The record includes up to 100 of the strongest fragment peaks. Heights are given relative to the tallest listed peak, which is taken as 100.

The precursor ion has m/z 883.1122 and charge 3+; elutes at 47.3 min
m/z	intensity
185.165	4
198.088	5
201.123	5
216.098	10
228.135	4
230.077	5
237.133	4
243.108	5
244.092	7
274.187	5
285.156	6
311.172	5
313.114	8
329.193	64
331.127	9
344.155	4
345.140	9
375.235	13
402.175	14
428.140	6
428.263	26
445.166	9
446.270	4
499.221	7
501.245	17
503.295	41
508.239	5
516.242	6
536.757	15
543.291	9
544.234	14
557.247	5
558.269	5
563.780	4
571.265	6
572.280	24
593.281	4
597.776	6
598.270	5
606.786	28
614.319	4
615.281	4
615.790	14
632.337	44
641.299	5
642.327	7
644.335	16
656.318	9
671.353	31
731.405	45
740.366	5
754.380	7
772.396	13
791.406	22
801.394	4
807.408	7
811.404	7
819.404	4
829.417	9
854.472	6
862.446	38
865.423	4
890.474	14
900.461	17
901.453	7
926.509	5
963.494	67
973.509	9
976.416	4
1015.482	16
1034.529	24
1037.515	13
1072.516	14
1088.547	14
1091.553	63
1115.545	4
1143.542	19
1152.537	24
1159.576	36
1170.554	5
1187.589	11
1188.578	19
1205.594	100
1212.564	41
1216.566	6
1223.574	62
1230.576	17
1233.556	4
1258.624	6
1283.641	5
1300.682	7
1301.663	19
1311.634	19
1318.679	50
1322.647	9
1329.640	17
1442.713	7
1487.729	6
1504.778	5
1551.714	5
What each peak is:
mz,ion
1205.594,y(12)
963.494,y(9)
1091.553,y(11)
1318.679,y(13)
731.405,y(7)
632.337,y(6)
503.295,y(5)
1212.564,b(13)-H2O
862.446,y(8)
671.353,b(6)
606.786,b(13)-H2O++
428.263,y(4)-H2O
572.280,b(5)
1034.529,y(10)
1311.634,b(14)-H2O
1188.578,y(12)-NH3
1301.663,y(13)-NH3
1143.542,b(12)
501.245,b(4)
1230.576,b(13)
900.461,b(9)
1329.640,b(14)
1015.482,b(10)
536.757,b(11)++
615.790,b(13)++
402.175,b(3)
1072.516,b(11)
772.396,b(7)
375.235,y(3)
656.318,b(14)-H2O++
829.417,b(8)
345.140,int TGAD
1442.713,b(15)
807.408,b(17)++
811.404,b(8)-H2O
754.380,b(7)-H2O
244.092,int GAD
285.156,int ING
1504.778,y(15)
243.108,int NGA
508.239,b(10)++
274.187,y(2)
201.123,int VT
865.423,y(18)-H2O++
446.270,y(4)
1115.545,a(12)
614.319,y(6)-H2O
237.133,int HV
344.155,int NGAT
228.135,int IN
Candidate sequences:
1) YTHVAVTGADGASVINGATMVEGATVR - 99%
Molecular formula: C112H183N33O39S
Explained intensity: 65%
Bonds covered: 23 of 26
Protein: Copper resistance protein (Partial match) (FRAAL4307, Q0RHS4)
Organism: Frankia alni
Order not fixed by the main ion series: Y1-H3, V26-R27
Probably co-isolated: TNDNVADM[Oxidation]VFTDVPGR/2 at m/z 883.91, with b(2) 216.098, y(3) 329.193, b(3) 331.127, b(4) 445.166, y(5) 543.291, b(5) 544.234, y(6) 644.335, y(7) 791.406, y(8) 890.474, y(9) 1037.515, y(10) 1152.537, y(11) 1223.574, y(12) 1322.647, y(14) 1551.714

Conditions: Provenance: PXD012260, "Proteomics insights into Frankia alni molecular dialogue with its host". Biological source: Frankia alni ACN14a. The sample: strain: ACN14a. enzyme=trypsin. MS instrument: Q Exactive.